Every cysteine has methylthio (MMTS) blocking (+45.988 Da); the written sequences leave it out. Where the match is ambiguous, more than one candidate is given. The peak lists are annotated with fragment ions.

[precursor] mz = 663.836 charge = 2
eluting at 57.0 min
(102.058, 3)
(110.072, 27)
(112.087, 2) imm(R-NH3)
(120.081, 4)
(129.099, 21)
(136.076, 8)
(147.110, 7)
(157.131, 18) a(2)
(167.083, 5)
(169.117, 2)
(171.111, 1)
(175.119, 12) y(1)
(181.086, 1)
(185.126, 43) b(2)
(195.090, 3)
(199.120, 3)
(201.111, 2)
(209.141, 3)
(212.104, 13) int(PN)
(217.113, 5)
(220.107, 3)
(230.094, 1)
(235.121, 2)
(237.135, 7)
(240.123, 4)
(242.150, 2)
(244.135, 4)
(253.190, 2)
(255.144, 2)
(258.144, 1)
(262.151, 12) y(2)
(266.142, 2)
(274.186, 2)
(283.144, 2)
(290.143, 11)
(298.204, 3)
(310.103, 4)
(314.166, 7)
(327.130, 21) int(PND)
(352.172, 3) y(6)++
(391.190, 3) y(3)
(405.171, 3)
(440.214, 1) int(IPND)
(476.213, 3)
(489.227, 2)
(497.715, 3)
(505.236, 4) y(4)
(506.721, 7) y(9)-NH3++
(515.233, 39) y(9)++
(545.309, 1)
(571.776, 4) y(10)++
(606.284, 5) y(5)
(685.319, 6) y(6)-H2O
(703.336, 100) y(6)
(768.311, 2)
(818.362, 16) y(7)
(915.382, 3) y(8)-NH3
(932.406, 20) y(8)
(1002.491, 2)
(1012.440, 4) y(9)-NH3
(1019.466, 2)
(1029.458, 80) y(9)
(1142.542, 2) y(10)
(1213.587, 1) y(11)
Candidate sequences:
* IAIPNDPTNESR	99%
PTMs: none | Theoretical neutral mass: 1325.6575 Da | Bonds covered: 11 of 11 | Observed mass: 1325.657 Da

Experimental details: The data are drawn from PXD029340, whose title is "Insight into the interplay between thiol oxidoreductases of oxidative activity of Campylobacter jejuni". Taxon: Campylobacter jejuni subsp. jejuni 81116. Experimental condition: strain: 81116; genome: CP000814; material: cells; extract: periplasmic proteins (osmotic shock, TCA precipitation); medium: BHI with 5% fetal bovine serum; time: 16-18 h; setting: microaerobic, 37 °C. Proteins were proteolysed with trypsin. These spectra were measured on Q Exactive.